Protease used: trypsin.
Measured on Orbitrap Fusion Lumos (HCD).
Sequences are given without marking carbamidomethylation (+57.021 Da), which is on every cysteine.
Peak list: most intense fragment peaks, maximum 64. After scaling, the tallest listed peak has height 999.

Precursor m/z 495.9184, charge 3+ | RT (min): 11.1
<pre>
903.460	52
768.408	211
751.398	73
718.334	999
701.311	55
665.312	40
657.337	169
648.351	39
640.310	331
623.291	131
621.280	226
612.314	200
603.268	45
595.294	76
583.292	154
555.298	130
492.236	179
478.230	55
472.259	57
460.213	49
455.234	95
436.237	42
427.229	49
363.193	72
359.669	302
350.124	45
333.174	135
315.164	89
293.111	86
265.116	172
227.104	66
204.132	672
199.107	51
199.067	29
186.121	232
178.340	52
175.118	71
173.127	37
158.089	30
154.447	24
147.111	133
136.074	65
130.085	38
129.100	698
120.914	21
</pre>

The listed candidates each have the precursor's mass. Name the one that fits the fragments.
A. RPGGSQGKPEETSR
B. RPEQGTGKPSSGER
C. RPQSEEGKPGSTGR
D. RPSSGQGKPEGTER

A: RPGGSQGKPEETSR. Count the b and y ions that match: 12 for A, 2 for B, 2 for C and 2 for D.

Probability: 0.99
Annotated peaks: y6 = 718.334 | b7 = 640.310 | y6^2 = 359.669 | int GK = 186.121 | y5 = 621.280 | b8 = 768.408 | a7 = 612.314 | y4 = 492.236 | b6 = 583.292 | b7-NH3 = 623.291 | a6 = 555.298 | b5 = 455.234 | y3 = 363.193 | y1 = 175.118 | y6-NH3 = 701.311 | y8 = 903.460 | y5-H2O = 603.268 | y13^2 = 665.312 | y1-NH3 = 158.089